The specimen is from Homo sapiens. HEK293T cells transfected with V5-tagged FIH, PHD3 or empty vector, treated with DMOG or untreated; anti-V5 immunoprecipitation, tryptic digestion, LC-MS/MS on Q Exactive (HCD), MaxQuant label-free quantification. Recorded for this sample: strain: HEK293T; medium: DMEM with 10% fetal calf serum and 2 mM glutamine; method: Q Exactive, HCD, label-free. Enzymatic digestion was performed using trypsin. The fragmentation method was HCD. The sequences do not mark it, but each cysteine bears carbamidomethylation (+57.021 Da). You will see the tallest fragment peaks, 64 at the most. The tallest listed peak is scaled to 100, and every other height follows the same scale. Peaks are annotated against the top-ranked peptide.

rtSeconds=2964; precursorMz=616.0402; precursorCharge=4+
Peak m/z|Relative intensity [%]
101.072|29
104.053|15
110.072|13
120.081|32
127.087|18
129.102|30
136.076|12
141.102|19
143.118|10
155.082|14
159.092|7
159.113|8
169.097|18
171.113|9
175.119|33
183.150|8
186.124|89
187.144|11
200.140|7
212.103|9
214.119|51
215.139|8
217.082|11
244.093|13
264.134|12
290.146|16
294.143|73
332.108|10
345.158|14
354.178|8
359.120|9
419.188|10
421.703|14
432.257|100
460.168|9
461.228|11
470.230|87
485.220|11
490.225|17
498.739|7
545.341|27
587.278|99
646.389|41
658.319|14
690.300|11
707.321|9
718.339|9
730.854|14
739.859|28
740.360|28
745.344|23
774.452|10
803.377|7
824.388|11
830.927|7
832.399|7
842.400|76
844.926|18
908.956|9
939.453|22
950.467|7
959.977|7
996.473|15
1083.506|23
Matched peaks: y1 = 175.12 | y2 = 290.15 | y3 = 419.19 | y4 = 490.23 | y5 = 587.28 | y5^2 = 294.14 | y6 = 658.32 | y7 = 745.34 | y8 = 842.40 | y8^2 = 421.70 | y9 = 939.45 | y9^2 = 470.23 | y10 = 996.47 | y10^2 = 498.74 | y11 = 1083.51 | b2 = 214.12 | b3 = 345.16 | b7 = 707.32 | y8-18 = 824.39 | y9-18^2 = 461.23 | b5-18 = 485.22 | b8-17 = 803.38 | a2 = 186.12 | internal-GP-28 = 127.09 | internal-AP-28 = 141.10 | internal-GL-28 = 143.12 | internal-GP = 155.08 | internal-AP = 169.10 | internal-GL = 171.11 | internal-LT-28 = 187.14 | internal-LT = 215.14 | internal-TD = 217.08 | internal-DQ = 244.09 | internal-TDD = 332.11 | internal-DDQ = 359.12 | internal-TDDQ = 460.17 | Q immonium = 101.07 | M immonium = 104.05 | F immonium = 120.08
Possible identities: {"NVMSAFGLTDDQVSGPPSAPAEDR": "99%"}
Theoretical neutral mass: 2460.1227 Da
Precursor error: +3.6 ppm
Matched intensity: 69%
From protein: Protein TFG (TFG, Q92734)
Protein positions: 180-203
Observed mass: 2460.132 Da